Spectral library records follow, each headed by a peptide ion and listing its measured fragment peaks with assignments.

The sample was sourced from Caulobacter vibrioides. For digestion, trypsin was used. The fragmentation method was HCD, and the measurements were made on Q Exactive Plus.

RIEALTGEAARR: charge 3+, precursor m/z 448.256
[
> 67.004: 137
> 67.008: 82
> 70.066: 401
> 73.048: 152
> 74.061: 258 immonium T
> 86.097: 469 immonium L/I
> 91.058: 391
> 92.057: 63
> 93.055: 95
> 102.055: 126 immonium E
> 110.072: 71
> 112.087: 202 immonium R-NH3
> 149.023: 66
> 157.109: 64 y1-H2O+
> 159.077: 72
> 167.055: 206
> 168.055: 129
> 169.052: 115
> 175.119: 368 y1+
> 183.149: 70
> 237.151: 289 y4++
> 272.170: 119
> 360.028: 245
> 361.026: 487
> 362.026: 999
> 363.023: 79
> 380.707: 73 y7++
> 399.235: 85 b3+
> 442.252: 93 p-H2O+++
> 442.581: 313 p-NH3+++
> 456.269: 87 y4-NH3+
> 470.272: 217 b4+
> 472.766: 87 y9++
> 473.288: 63
> 537.285: 113 y10++
> 555.362: 67 a5+
> 583.358: 118 b5+
> 584.826: 84 b11++
> 593.831: 178 y11++
> 642.339: 105
]
P(correct): 0.99

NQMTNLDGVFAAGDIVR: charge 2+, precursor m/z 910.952
[
> 132.077: 338
> 175.119: 219 y1+
> 184.072: 32
> 209.056: 80
> 215.114: 36 a2+
> 216.098: 30 TN internal
> 226.082: 303 b2-NH3+
> 228.134: 37 NL internal
> 228.224: 41
> 232.140: 44
> 243.109: 999 b2+
> 274.185: 39 y2+
> 329.183: 41 TNL internal
> 347.138: 28 MTN internal
> 357.122: 99 b3-NH3+
> 374.150: 323 b3+
> 387.272: 265 y3+
> 440.161: 44
> 457.183: 44 b4-H2O+
> 475.197: 84 b4+
> 554.203: 44
> 559.320: 227 y5+
> 571.240: 31
> 572.210: 37 b5-NH3+
> 630.359: 160 y6+
> 685.293: 90 b6-NH3+
> 701.394: 224 y7+
> 702.321: 89 b6+
> 848.462: 713 y8+
> 947.529: 102 y9+
> 1004.550: 687 y10+
> 1019.988: 36
> 1119.579: 820 y11+
> 1232.663: 245 y12+
> 1329.670: 36 y13-NH3+
> 1346.707: 343 y13+
> 1430.751: 36
> 1447.760: 497 y14+
> 1578.799: 299 y15+
> 1579.779: 197
]
P(correct): 0.99

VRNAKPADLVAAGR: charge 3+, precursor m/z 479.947
[
> 102.056: 106
> 129.102: 831
> 136.076: 503
> 141.102: 424
> 155.081: 109
> 175.119: 128 y1+
> 211.977: 189
> 228.862: 132
> 239.150: 126 b2-NH3+
> 284.124: 198 PAD internal
> 303.179: 140 y3+
> 333.704: 144 b6++
> 369.223: 194 b7++
> 374.215: 999 y4+
> 413.262: 116 a4+
> 426.737: 193 b8++
> 441.256: 170 b4+
> 447.260: 130
> 458.285: 187
> 469.286: 166
> 473.285: 844 y5+
> 483.274: 147 b9++
> 543.300: 261
> 569.351: 728 b5+
> 586.366: 408 y6+
> 701.388: 430 y7+
> 772.426: 378 y8+
]
P(correct): 0.99

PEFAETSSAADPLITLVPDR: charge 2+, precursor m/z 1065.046
[
> 175.119: 237 y1+
> 199.109: 88 a2+
> 227.102: 514 b2+
> 228.140: 79
> 228.160: 93
> 348.154: 78 EFA internal
> 374.171: 495 b3+
> 387.198: 840 y3+
> 417.211: 72 a4+
> 445.209: 109 b4+
> 486.268: 108 y4+
> 546.258: 74 a5+
> 574.250: 270 b5+
> 657.286: 95 b6-H2O+
> 675.297: 176 b6+
> 700.399: 296 y6+
> 1023.617: 999 y9+
> 1106.458: 186 b11+
> 1138.631: 99 y10+
> 1209.675: 339 y11+
> 1280.718: 88 y12+
> 1367.763: 190 y13+
> 1368.745: 101
> 1454.778: 347 y14+
> 1555.830: 368 y15+
> 1684.867: 91 y16+
]
P(correct): 0.99